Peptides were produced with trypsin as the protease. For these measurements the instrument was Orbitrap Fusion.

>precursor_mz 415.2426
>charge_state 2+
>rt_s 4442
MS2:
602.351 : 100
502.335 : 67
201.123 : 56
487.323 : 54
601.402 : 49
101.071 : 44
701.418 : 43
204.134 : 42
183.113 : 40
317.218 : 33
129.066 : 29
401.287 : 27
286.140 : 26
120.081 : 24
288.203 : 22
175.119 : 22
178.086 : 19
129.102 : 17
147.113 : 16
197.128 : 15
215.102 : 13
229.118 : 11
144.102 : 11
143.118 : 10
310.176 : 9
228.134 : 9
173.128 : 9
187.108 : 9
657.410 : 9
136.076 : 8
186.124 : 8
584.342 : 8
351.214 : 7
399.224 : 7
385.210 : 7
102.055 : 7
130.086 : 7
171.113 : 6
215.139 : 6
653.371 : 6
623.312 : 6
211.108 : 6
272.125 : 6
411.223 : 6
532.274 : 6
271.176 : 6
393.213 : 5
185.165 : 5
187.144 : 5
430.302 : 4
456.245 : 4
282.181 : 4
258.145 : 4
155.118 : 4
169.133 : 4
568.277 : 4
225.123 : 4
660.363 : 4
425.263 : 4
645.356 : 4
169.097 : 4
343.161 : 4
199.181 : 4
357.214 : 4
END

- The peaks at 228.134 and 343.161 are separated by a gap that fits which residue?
  Gap of 115.027 observed, consistent with residue mass 115.027 for aspartate (D).

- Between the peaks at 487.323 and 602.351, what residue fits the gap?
  Difference 115.028, in line with aspartate (D) (residue mass 115.027).

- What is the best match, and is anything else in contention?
  GAVDGLLGK
Confidence in the match: 99%

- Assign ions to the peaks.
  {"a2": 101.071, "b2": 129.066, "y1-H2O": 129.102, "y1-NH3": 130.086, "y1": 147.113, "y2-H2O": 186.124, "y2-NH3": 187.108, "y2": 204.134, "b3": 228.134, "internal-VDG": 272.125, "internal-AVD": 286.140, "y3": 317.218, "b4": 343.161, "y7++": 351.214, "internal-VDGL": 385.210, "internal-DGLL": 399.224, "y4": 430.302, "y5": 487.323, "y6-H2O": 584.342, "y6": 602.351, "y7": 701.418}